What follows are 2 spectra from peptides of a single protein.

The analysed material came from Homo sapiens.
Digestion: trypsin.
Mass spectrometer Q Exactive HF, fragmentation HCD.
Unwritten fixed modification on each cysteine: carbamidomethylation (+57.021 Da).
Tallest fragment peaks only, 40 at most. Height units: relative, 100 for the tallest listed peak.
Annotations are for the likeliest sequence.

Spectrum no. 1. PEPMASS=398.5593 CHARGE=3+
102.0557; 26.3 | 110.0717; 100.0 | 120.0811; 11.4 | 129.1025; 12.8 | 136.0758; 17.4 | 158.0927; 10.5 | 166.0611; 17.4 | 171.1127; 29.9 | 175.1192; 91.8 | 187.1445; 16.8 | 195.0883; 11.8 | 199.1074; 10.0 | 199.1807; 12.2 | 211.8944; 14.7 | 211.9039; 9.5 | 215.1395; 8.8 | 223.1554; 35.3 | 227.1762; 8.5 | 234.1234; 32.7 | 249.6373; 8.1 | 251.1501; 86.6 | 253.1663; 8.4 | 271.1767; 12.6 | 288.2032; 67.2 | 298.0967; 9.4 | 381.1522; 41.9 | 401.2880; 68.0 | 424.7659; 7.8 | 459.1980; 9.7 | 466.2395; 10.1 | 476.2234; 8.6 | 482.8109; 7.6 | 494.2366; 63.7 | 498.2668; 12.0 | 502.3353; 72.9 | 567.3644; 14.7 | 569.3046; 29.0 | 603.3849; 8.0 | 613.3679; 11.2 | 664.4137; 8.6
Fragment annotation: 175.1192 y1 +R, 288.2032 y2 +I, 401.2880 y3 +I, 502.3353 y4 +T, 603.3849 y5 +T, 251.1501 b2 +LH, 494.2366 b5 +GGE, 158.0927 y1-NH3, 271.1767 y2-NH3, 476.2234 b5-H2O, 223.1554 a2, 466.2395 a5, 171.1127 int(PT-CO), 187.1445 int(TI-CO), 195.0883 int(HG), 199.1074 int(PT), 199.1807 int(II-CO), 215.1395 int(TI), 227.1762 int(II), 381.1522 int(HGGE), 102.0557 immonium E, 110.0717 immonium H
Top candidate: LHGGEPTTIIR
Probability correct: 99%

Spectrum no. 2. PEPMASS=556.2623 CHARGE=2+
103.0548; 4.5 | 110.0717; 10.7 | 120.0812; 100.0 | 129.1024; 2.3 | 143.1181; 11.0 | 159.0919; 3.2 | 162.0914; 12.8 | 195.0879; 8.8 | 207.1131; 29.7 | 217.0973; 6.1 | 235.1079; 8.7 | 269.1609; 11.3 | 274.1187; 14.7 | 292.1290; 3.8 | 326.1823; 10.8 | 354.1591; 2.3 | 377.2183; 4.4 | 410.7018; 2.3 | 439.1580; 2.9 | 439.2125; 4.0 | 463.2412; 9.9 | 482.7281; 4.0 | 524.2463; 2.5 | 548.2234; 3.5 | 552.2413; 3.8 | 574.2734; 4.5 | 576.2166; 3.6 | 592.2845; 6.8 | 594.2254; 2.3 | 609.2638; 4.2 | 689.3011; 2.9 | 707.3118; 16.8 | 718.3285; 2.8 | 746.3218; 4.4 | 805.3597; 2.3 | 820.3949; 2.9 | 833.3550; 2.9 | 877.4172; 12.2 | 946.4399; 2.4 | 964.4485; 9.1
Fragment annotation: 269.1609 y2 +HL, 326.1823 y3 +G, 463.2412 y4 +H, 592.2845 y5 +E, 707.3118 y6 +D, 354.1591 y6++, 820.3949 y7 +I, 410.7018 y7++, 877.4172 y8 +G, 439.2125 y8++, 964.4485 y9 +S, 482.7281 y9++, 235.1079 b2 +FS, 292.1290 b3 +G, 574.2734 y5-H2O, 689.3011 y6-H2O, 946.4399 y9-H2O, 217.0973 b2-H2O, 274.1187 b3-H2O, 207.1131 a2, 195.0879 int(HG), 439.1580 int(DEHG), 110.0717 immonium H, 120.0812 immonium F
Top candidate: FSGIDEHGHL
Probability correct: 99%

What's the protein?
Nidogen-1 (NID1, P14543).

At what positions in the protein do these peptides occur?
FSGIDEHGHL (537-546), LHGGEPTTIIR (1007-1017).

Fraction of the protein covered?
They cover 2% of the protein, 21 of its 1247 residues.